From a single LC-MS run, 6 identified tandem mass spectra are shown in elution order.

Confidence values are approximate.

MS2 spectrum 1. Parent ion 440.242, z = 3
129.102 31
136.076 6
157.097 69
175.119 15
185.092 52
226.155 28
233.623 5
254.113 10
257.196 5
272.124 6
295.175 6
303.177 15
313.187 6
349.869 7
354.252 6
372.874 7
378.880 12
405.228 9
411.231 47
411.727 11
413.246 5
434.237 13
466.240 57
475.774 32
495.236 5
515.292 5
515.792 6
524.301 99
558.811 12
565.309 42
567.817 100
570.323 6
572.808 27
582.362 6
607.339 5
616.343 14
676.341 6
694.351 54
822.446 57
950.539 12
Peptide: SPSPKKEVYQR
Confidence: 0.99
Other candidates: none found
Matched intensity: 92%
Annotated peaks:
136.08  imm(Y)
157.10  a2
175.12  y1
185.09  b2
226.16  internal-PK
233.62  y3²⁺
254.11  b3-H2O
257.20  internal-KK
272.12  b3
303.18  y2
313.19  b6²⁺
349.87  y8³⁺
354.25  internal-PKK
378.88  y9³⁺
411.23  y10³⁺
411.73  y6²⁺
434.24  prec-H2O³⁺
466.24  y3
475.77  y7²⁺
515.29  y8-H2O²⁺
515.79  y8-NH3²⁺
524.30  y8²⁺
558.81  y9-H2O²⁺
565.31  y4
567.82  y9²⁺
572.81  b10²⁺
582.36  internal-PKKEV
607.34  y10-H2O²⁺
616.34  y10²⁺
676.34  y5-H2O
694.35  y5
822.45  y6
950.54  y7

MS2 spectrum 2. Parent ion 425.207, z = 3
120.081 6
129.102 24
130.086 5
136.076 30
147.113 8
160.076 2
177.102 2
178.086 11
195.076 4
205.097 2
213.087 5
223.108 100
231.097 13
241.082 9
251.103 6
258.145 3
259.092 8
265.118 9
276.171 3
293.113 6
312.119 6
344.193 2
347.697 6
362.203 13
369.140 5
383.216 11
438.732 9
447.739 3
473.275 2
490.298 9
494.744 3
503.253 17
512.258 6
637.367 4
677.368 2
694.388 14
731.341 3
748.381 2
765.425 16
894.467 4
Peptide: SYEEAGFKSQK
Confidence: 0.99
Other candidates: none found
Matched intensity: 90%
Annotated peaks:
120.08  imm(F)
129.10  y1-H2O
130.09  y1-NH3
136.08  imm(Y)
147.11  y1
177.10  internal-GF-CO
205.10  internal-GF
223.11  a2
231.10  internal-EE-CO
241.08  internal-EE-H2O
251.10  b2
258.15  y2-NH3
259.09  internal-EE
265.12  internal-YE-CO
276.17  internal-FK
293.11  internal-YE
344.19  y3-H2O
347.70  y6²⁺
362.20  y3
383.22  y7²⁺
438.73  y8-H2O²⁺
447.74  y8²⁺
473.28  y4-NH3
490.30  y4
503.25  y9-H2O²⁺
512.26  y9²⁺
637.37  y5
677.37  y6-NH3
694.39  y6
765.43  y7
894.47  y8

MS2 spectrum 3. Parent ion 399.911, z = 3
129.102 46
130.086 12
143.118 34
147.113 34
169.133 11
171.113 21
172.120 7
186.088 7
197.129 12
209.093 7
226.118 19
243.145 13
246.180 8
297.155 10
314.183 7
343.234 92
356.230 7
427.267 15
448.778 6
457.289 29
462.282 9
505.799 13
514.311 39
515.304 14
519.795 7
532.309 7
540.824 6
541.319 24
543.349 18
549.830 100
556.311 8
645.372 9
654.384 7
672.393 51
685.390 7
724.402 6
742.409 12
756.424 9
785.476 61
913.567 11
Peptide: VANKIESIPVK
Confidence: 0.99
Other candidates: none found
Matched intensity: 87%
Annotated peaks:
129.10  y1-H2O
130.09  y1-NH3
143.12  a2
147.11  y1
169.13  internal-PV-CO
171.11  b2
172.12  y3²⁺
186.09  internal-AN
197.13  internal-PV
243.15  internal-NK
246.18  y2
314.18  internal-ANK
343.23  y3
356.23  internal-NKI
427.27  internal-ANKI
448.78  y8-NH3²⁺
457.29  y8²⁺
505.80  y9-NH3²⁺
514.31  y9²⁺
540.82  y10-H2O²⁺
541.32  y10-NH3²⁺
543.35  y5
549.83  y10²⁺
654.38  y6-H2O
672.39  y6
724.40  b7-H2O
742.41  b7
785.48  y7
913.57  y8

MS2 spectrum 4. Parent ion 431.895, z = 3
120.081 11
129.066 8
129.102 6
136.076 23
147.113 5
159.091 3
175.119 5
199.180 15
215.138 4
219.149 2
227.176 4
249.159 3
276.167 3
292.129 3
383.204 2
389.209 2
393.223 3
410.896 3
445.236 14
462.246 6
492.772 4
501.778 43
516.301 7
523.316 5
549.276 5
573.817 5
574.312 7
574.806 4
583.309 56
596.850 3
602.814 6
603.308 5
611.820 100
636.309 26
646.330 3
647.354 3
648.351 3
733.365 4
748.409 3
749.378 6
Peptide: AGYLRSPSWTR
Confidence: 0.99
Other candidates: none found
Matched intensity: 70%
Annotated peaks:
129.07  b2
136.08  imm(Y)
159.09  imm(W)
175.12  y1
276.17  y2
292.13  b3
389.21  y9³⁺
445.24  y7²⁺
462.25  y3
492.77  y8-H2O²⁺
501.78  y8²⁺
549.28  y4
583.31  y9²⁺
602.81  y10-H2O²⁺
603.31  y10-NH3²⁺
611.82  y10²⁺
646.33  y5
648.35  b6
733.37  y6

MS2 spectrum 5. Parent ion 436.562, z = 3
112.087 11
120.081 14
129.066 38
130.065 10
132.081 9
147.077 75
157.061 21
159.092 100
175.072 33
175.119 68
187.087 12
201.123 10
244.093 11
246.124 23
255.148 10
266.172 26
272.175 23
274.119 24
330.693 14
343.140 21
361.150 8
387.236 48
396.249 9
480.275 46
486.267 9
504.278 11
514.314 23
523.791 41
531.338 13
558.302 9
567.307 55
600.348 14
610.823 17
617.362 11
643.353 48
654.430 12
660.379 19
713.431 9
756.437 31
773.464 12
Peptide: SSSSWIESLRR
Confidence: 0.99
Other candidates: none found
Matched intensity: 82%
Annotated peaks:
112.09  imm(R-NH3)
147.08  a2
157.06  b2-H2O
159.09  imm(W)
175.07  b2
175.12  y1
201.12  internal-SL
244.09  b3-H2O
246.12  internal-SW-CO
266.17  y4²⁺
274.12  internal-SW
330.69  y5²⁺
343.14  internal-SSW-H2O
361.15  internal-SSW
387.24  y6²⁺
480.28  y7²⁺
486.27  internal-ESLR
514.31  y4-NH3
523.79  y8²⁺
531.34  y4
558.30  y9-H2O²⁺
567.31  y9²⁺
610.82  y10²⁺
643.35  y5-NH3
660.38  y5
756.44  y6-NH3
773.46  y6

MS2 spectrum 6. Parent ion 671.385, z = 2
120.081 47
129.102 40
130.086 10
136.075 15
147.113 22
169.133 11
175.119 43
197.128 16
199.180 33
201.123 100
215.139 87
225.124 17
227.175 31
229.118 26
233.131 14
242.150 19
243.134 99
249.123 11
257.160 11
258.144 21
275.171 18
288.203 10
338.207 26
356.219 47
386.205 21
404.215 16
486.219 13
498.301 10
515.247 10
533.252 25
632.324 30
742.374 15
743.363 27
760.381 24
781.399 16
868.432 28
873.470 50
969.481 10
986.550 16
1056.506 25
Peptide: ELLLLQVEEQK
Confidence: 0.99
Other candidates: none found
Matched intensity: 77%
Annotated peaks:
129.10  y1-H2O
130.09  y1-NH3
147.11  y1
199.18  internal-LL-CO
201.12  internal-VE-CO
215.14  a2
225.12  b2-H2O
227.18  internal-LL
229.12  internal-VE
242.15  internal-LQ
243.13  b2
257.16  y2-H2O
258.14  y2-NH3
275.17  y2
338.21  b3-H2O
356.22  b3
386.21  y3-H2O
404.22  y3
486.22  internal-QVEE
515.25  y4-H2O
533.25  y4
632.32  y5
742.37  y6-H2O
743.36  y6-NH3
760.38  y6
873.47  y7
986.55  y8

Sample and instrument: The sample: run type: standard. The fragments were produced by HCD. Origin: chemical peptide synthesis.